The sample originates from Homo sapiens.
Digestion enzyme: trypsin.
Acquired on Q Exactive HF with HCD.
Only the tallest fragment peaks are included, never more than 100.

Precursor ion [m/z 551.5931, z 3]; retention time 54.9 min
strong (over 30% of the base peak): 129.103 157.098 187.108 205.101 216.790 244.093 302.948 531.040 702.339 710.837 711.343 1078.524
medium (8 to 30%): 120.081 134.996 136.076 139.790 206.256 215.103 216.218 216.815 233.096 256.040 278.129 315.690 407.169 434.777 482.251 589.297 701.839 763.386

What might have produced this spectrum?
TMENVDSLDKLECR - 99%

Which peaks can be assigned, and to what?
205.10 (a2), 233.10 (b2), 278.13 (y2), 407.17 (y3), 482.25 (y8(2+)), 589.30 (y10(2+)), 701.84 (y12-H2O(2+)), 702.34 (y12-NH3(2+)), 710.84 (y12(2+)), 711.34 (y12(2+) M+1), 763.39 (y6), 1078.52 (y9)

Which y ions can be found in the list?
y2, y3, y6, y8, y9, y10 and y12.